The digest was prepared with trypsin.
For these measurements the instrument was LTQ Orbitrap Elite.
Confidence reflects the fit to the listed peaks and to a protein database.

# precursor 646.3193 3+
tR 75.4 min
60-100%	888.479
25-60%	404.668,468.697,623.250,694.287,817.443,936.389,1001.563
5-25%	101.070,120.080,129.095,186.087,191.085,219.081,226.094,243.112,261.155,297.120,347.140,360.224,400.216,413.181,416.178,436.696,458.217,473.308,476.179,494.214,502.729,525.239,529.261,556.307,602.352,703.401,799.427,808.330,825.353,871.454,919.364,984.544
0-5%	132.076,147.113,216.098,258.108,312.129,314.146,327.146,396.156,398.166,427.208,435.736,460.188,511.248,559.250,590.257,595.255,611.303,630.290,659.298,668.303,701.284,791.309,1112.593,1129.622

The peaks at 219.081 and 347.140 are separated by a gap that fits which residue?
Delta = 128.059; match: glutamine (Q) (residue mass 128.059).

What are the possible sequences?
M(ox)AQEFANQLANTEIVNK, probability 99%

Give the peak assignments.
- 147.113: y1 +K
- 261.155: y2 +N
- 360.224: y3 +V
- 473.308: y4 +I
- 602.352: y5 +E
- 703.401: y6 +T
- 817.443: y7 +N
- 888.479: y8 +A
- 1001.563: y9 +L
- 1129.622: y10 +Q
- 219.081: b2 +M(ox)A
- 347.140: b3 +Q
- 476.179: b4 +E
- 623.250: b5 +F
- 694.287: b6 +A
- 808.330: b7 +N
- 936.389: b8 +Q
- 799.427: y7-H2O
- 400.216: y7-H2O++
- 871.454: y8-NH3
- 435.736: y8-H2O++
- 984.544: y9-NH3
- 1112.593: y10-NH3
- 556.307: y10-H2O++
- 559.250: b5-CH4SO
- 630.290: b6-CH4SO
- 791.309: b7-NH3
- 919.364: b8-NH3
- 191.085: a2
- 595.255: a5
- 186.087: AN internal
- 216.098: NT internal
- 258.108: QE internal
- 314.146: ANQ internal
- 416.178: ANTE internal
- 101.070: immonium Q
- 120.080: immonium F

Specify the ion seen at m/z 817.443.
The ion y7 accounts for m/z 817.443: the last 7 residues (NTEIVNK), charge 1+.

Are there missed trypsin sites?
None.

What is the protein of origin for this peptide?
Uncharacterized protein (PSON_ATCC_30995.1.T0880154, A0A8S1PVU4, Paramecium sonneborni), residues 308 to 324.

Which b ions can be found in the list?
b2, b3, b4, b5, b6, b7 and b8.